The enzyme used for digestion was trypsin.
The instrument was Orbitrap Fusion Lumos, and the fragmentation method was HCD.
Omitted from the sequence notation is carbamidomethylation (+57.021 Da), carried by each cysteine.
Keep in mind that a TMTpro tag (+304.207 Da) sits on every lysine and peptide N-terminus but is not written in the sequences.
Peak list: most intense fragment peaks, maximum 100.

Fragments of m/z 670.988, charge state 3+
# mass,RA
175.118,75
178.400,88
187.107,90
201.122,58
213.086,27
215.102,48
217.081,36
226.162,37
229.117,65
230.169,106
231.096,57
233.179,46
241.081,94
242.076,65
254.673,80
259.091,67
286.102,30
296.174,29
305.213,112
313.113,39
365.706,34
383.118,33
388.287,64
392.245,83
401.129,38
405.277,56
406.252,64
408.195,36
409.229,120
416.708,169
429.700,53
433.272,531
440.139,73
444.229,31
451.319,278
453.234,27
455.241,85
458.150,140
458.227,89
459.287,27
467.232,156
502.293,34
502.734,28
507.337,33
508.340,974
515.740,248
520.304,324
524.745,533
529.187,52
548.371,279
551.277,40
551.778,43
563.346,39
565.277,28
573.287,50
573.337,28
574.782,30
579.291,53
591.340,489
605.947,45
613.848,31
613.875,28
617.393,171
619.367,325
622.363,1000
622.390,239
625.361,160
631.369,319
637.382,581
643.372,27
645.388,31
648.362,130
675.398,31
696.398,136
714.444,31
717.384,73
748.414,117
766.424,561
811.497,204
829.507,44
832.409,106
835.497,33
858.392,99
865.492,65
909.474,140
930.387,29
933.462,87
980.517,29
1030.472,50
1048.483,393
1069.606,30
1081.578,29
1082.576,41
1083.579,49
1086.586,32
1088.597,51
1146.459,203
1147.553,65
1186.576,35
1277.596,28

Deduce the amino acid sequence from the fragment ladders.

The uncharged mass of the precursor at m/z 670.988 (3+) is 2009.942 Da.

y series, read from the C-terminus, beginning at water plus a proton (19.018):
y1 451.319: +432.301 = K(+304.21)
y2 508.340: +57.021 = G
y3 637.382: +129.042 = E
y4 766.424: +129.042 = E
y5 865.492: +99.068 = V
y6 980.517: +115.025 = D
Step from the final y ion to the whole peptide (MH+): 1030.43 = an open gap

b ladder, starting at 1.007 for a proton, read from the N-terminus:
b1 392.245: +391.238 = S with the terminal +304.21
b2 520.304: +128.059 = Q
b3 591.340: +71.036 = A
b4 648.362: +57.022 = G
b? 930.387: +282.025 = an open gap
b? 1146.459: +216.072 = a gap, perhaps D + T, or E + S

From b 930.387, y 980.517 and the neutral mass: 101.05 = T

Combined: SQAG(282.025 Da)TDVEEGK. These steps give only the mass of each gap.

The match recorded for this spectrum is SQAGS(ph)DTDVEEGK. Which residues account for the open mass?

282.025 Da is S(ph)D, whose residues add up to 282.025.
The peptide's calculated mass is 2009.944 Da.

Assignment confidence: 99%
Peak identities: DV-CO internal (187.11) | VE-CO internal (201.12) | DV internal (215.10) | DT internal (217.08) | y1(2+) (226.16) | VE internal (229.12) | EE-CO internal (231.10) | EE-H2O internal (241.08) | y2(2+) (254.67) | EE internal (259.09) | intact tag (305.21) | b1 (392.25) | y1 (451.32) | b2-H2O (502.29) | y2 (508.34) | b2 (520.30) | a3 (563.35) | b3 (591.34) | y3-H2O (619.37) | y3 (637.38) | b4 (648.36) | b5-H3PO4 (717.38) | y4-H2O (748.41) | y4 (766.42) | b6-H3PO4 (832.41) | y5 (865.49) | b6 (930.39) | b7-H3PO4 (933.46) | y6 (980.52) | b8-H3PO4 (1048.48) | b8 (1146.46) | b9-H3PO4 (1147.55)